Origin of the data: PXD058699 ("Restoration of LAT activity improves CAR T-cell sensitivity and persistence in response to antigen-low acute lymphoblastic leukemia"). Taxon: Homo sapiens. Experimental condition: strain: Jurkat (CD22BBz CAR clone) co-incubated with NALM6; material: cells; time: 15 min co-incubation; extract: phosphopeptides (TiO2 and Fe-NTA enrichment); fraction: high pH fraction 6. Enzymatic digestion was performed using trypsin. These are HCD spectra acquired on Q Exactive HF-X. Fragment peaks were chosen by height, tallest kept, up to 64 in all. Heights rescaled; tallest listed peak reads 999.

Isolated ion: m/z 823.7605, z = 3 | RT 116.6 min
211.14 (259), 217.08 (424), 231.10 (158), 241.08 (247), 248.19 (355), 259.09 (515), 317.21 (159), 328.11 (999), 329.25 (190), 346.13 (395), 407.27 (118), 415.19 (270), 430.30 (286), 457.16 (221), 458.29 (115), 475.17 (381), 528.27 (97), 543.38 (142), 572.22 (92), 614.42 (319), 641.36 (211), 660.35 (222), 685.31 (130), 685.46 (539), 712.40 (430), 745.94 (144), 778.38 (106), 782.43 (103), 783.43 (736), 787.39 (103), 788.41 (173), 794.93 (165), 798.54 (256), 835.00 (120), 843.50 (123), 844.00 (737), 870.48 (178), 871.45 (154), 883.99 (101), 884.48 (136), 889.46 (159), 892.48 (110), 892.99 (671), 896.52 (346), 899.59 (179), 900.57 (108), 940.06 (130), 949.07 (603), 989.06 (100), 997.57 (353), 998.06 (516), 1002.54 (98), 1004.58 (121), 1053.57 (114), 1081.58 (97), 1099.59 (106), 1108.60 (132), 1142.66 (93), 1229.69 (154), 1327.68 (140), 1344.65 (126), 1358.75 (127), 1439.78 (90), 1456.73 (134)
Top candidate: DTEEPLPVK(+4)ESDQTLAALLS(ph)PK(+4)
Assignment confidence: 99%
Other contenders: none close
PTMs: a SILAC label on K9, phosphorylation on S20 and a SILAC label on K22; Molecular formula: C104H166[2H]8N25O41P; Precursor error: +2.3 ppm; Intensity explained: 86%; Bonds covered: 17 of 21; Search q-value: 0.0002; From protein: Protein SON (SON, P18583); Position in protein: 1678-1699; Protein's organism: Homo sapiens; Measured neutral mass: 2468.260 Da; Residues whose order the peaks leave open: D1-T2, P7-V8, S11-D12, P21-K22
Peak identities: 328.11 = b(3)-H2O, 844.00 = y(16)-H3PO4 2+, 783.43 = y(7), 892.99 = y(16) 2+, 949.07 = y(18)-H3PO4 2+, 685.46 = y(7)-H3PO4, 998.06 = y(18) 2+, 259.09 = int. EE, 712.40 = y(6), 217.08 = b(2), 346.13 = b(3), 475.17 = b(4), 248.19 = y(2), 997.57 = y(9), 896.52 = y(8), 614.42 = y(6)-H3PO4, 430.30 = y(4)-H3PO4, 415.19 = y(3), 211.14 = int. PL, 798.54 = y(8)-H3PO4, 241.08 = int. EE-H2O, 660.35 = int. PVK(+4)ESD, 457.16 = b(4)-H2O, 641.36 = y(5), 329.25 = int. PVK(+4), 899.59 = y(9)-H3PO4, 794.93 = y(14) 2+, 317.21 = y(3)-H3PO4, 231.10 = int. TE, 745.94 = y(14)-H3PO4 2+, 543.38 = y(5)-H3PO4, 1327.68 = y(12), 884.48 = y(16)-NH3 2+, 1456.73 = y(13), 1108.60 = y(10)-NH3, 685.31 = b(6), 1358.75 = y(13)-H3PO4, 1344.65 = b(12), 407.27 = int. PLPV, 458.29 = int. PVK(+4)E, 1053.57 = y(19)-H2O 2+, 778.38 = b(14)-H2O 2+, 787.39 = b(14) 2+, 883.99 = y(16)-H2O 2+, 989.06 = y(18)-H2O 2+, 528.27 = y(4), 572.22 = b(5)